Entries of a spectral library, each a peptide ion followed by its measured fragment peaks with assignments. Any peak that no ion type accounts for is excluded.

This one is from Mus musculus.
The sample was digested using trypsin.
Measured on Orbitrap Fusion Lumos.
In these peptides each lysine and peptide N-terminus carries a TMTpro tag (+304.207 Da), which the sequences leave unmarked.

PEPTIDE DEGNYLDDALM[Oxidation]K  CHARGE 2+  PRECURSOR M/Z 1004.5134
- 1557.714 | 5 = b11;
- 1524.783 | 9 = y11-CH4SO;
- 1493.706 | 13 = b11-CH4SO;
- 1410.670 | 41 = b10;
- 1395.735 | 7 = y10-CH4SO;
- 1393.648 | 5 = b10-NH3;
- 1382.671 | 7 = a10;
- 1338.720 | 4 = y9-CH4SO;
- 1297.584 | 57 = b9;
- 1279.586 | 6 = b9-H2O;
- 1226.548 | 100 = b8;
- 1224.678 | 9 = y8-CH4SO;
- 1208.537 | 7 = b8-H2O;
- 1198.556 | 6 = a8;
- 1125.608 | 6 = y7;
- 1111.521 | 57 = b7;
- 1094.504 | 4 = b7-NH3;
- 1061.614 | 14 = y7-CH4SO;
- 1012.530 | 10 = y6;
- 995.506 | 4 = p-H2O^2;
- 948.530 | 28 = y6-CH4SO;
- 897.503 | 15 = y5;
- 883.410 | 60 = b5;
- 855.415 | 36 = a5;
- 833.504 | 37 = y5-CH4SO;
- 782.475 | 19 = y4;
- 720.347 | 57 = b4;
- 718.477 | 52 = y4-CH4SO;
- 711.438 | 12 = y3;
- 692.352 | 18 = a4;
- 647.440 | 26 = y3-CH4SO;
- 606.304 | 14 = b3;
- 598.354 | 21 = y2;
- 549.283 | 34 = b2;
- 534.356 | 62 = y2-CH4SO;
- 521.289 | 13 = a2;
- 451.319 | 78 = y1;
- 420.241 | 69 = b1;
- 392.246 | 4 = a1;
- 305.214 | 44 = cleaved tag;
- 136.075 | 4 = imm(Y)
Est. probability: 99%

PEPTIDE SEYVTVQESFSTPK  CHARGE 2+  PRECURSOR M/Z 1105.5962
- 1427.768 | 3 = y10;
- 1326.717 | 2 = y9;
- 1309.658 | 2 = b9-H2O;
- 1240.641 | 6 = b8;
- 1227.651 | 4 = y8;
- 1111.595 | 7 = b7;
- 1099.595 | 6 = y7;
- 983.537 | 13 = b6;
- 970.553 | 8 = y6;
- 965.527 | 11 = b6-H2O;
- 955.544 | 3 = a6;
- 884.469 | 26 = b5;
- 883.522 | 5 = y5;
- 866.459 | 13 = b5-H2O;
- 783.421 | 33 = b4;
- 755.426 | 9 = a4;
- 736.453 | 15 = y4;
- 684.352 | 36 = b3;
- 656.357 | 10 = a3;
- 649.421 | 13 = y3;
- 631.409 | 2 = y3-H2O;
- 548.373 | 100 = y2;
- 521.289 | 24 = b2;
- 503.280 | 3 = b2-H2O;
- 493.294 | 4 = a2;
- 451.320 | 16 = y1;
- 392.247 | 14 = b1;
- 364.251 | 3 = a1;
- 329.181 | 2 = internal-TVQ;
- 305.214 | 15 = cleaved tag;
- 258.109 | 3 = internal-QE;
- 120.081 | 2 = imm(F)
Est. probability: 99%

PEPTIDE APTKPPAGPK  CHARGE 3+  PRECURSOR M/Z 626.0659
- 1500.938 | 18 = y9;
- 1328.817 | 4 = b8;
- 1302.840 | 3 = y7;
- 1271.796 | 8 = b7;
- 1103.707 | 3 = b5;
- 1006.652 | 40 = b4;
- 978.656 | 13 = a4;
- 896.551 | 4 = internal-PTKPPA;
- 870.535 | 100 = y6;
- 773.483 | 30 = y5;
- 676.431 | 11 = y4;
- 631.408 | 11 = internal-PTK;
- 613.399 | 3 = internal-PTK-H2O;
- 605.393 | 27 = y3;
- 574.351 | 7 = b3;
- 548.372 | 17 = y2;
- 451.319 | 11 = y1;
- 376.251 | 55 = b1;
- 348.256 | 16 = a1;
- 305.214 | 26 = cleaved tag
Est. probability: 99%

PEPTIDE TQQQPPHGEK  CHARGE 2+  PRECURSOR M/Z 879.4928
- 1121.603 | 8 = b7;
- 1079.589 | 12 = y7-NH3;
- 968.547 | 100 = y6;
- 790.436 | 98 = b4;
- 774.441 | 49 = y4;
- 772.423 | 7 = b4-H2O;
- 762.441 | 33 = a4;
- 662.379 | 50 = b3;
- 637.384 | 65 = y3;
- 634.384 | 13 = a3;
- 580.363 | 10 = y2;
- 534.320 | 34 = b2;
- 451.319 | 39 = y1;
- 406.262 | 30 = b1;
- 389.192 | 6 = internal-PPHG;
- 305.214 | 23 = cleaved tag;
- 257.124 | 11 = internal-QQ;
- 110.071 | 6 = imm(H)
Est. probability: 99%